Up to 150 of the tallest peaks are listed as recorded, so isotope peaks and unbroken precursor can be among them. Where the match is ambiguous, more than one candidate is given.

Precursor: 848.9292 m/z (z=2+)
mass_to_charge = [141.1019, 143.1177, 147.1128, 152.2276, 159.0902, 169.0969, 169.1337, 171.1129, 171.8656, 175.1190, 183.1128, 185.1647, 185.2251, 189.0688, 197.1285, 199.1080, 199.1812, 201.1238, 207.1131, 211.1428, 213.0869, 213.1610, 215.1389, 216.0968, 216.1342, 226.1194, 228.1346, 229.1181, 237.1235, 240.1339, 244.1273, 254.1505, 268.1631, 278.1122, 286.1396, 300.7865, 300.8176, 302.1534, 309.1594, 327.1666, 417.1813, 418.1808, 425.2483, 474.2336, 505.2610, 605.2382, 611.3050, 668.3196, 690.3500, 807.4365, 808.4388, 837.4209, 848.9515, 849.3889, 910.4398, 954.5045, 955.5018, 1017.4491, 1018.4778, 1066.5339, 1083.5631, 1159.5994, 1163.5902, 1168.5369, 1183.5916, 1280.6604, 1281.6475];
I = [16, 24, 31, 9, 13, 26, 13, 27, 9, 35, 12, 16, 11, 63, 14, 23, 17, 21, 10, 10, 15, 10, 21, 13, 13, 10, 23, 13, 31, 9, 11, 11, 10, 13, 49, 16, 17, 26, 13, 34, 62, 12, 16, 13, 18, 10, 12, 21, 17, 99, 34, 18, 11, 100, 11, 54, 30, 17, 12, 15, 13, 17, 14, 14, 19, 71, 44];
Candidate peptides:
- MGLDPTQFPVGEHGIV	90%
Modifications: none
Formula: C76H117N19O23S
Intensity explained: 40%
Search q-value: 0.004
Taxon: Rattus norvegicus
Measured neutral mass: 1695.844 Da
Annotated peaks: [(189.0688, "b2"), (213.1610, "y2-18"), (254.1505, "internal-PVG"), (286.1396, "internal-GLD"), (302.1534, "b3"), (327.1666, "internal-PTQ"), (417.1813, "b4"), (418.1808, "b4 isotope"), (425.2483, "y4"), (474.2336, "internal-PTQF"), (611.3050, "y6"), (807.4365, "y8"), (808.4388, "y8 isotope"), (954.5045, "y9"), (955.5018, "y9 isotope"), (1183.5916, "y11"), (1280.6604, "y12")]

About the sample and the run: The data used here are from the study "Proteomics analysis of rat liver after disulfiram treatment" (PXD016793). The sample material stems from Rattus norvegicus. Conditions of this sample: strain: Sprague-Dawley; material: liver; treatment: none (standard diet alone); dose: 0 mg/kg body weight; medium: standard diet; time: 12 weeks. The digestion used trypsin. Instrument: Q Exactive; fragmentation: HCD.